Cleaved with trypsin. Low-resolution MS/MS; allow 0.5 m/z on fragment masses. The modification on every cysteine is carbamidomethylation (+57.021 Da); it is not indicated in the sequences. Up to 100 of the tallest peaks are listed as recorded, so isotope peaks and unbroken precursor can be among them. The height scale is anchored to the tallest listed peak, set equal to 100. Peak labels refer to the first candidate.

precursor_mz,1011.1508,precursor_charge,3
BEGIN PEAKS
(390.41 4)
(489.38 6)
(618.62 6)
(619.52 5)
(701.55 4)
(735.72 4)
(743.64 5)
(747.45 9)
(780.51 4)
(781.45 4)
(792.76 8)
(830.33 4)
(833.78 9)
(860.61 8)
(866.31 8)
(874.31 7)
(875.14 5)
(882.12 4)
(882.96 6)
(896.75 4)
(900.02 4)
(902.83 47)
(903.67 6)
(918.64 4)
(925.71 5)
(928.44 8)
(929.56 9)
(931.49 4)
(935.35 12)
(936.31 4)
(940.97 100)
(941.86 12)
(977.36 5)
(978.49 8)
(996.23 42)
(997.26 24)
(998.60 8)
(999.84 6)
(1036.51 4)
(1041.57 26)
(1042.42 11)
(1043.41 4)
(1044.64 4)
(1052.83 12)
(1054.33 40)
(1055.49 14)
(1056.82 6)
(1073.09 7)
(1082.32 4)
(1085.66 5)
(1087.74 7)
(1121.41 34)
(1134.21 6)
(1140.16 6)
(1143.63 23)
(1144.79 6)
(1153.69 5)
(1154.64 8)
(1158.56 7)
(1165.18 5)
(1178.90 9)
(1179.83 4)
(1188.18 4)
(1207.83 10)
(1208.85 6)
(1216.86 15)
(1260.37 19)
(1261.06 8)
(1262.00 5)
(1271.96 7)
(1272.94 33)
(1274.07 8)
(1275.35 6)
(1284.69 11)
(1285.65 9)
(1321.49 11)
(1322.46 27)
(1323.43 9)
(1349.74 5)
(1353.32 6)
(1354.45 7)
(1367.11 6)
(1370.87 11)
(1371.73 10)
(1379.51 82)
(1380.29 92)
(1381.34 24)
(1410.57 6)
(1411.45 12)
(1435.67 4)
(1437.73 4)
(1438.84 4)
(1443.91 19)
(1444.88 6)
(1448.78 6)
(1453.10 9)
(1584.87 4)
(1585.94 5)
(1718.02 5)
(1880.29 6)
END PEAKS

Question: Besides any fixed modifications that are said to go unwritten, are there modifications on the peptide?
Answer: The answer is no.

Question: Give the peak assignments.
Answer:
489.38: y4
747.45: y6
792.76: b14^2+
833.78: y14^2+
882.96: y15^2+
902.83: y23^3+
928.44: b8
996.23: y17^2+
1036.51: y9-H2O
1041.57: b9
1042.42: b9 13C
1052.83: y18^2+
1054.33: y9
1055.49: y9 13C
1121.41: y19^2+
1153.69: y10
1178.90: y20^2+
1207.83: b21^2+
1260.37: y21^2+
1271.96: b22^2+
1284.69: y11
1285.65: y11 13C
1321.49: b23^2+
1353.32: y23^2+
1379.51: b24^2+
1437.73: b13
1438.84: b13 13C
1584.87: b14
1585.94: b14 13C

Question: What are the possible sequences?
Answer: VLNGEYDHIPEVAFYMVGHIEEVDQK
How sure: very strong, 99%
Alternatives: none close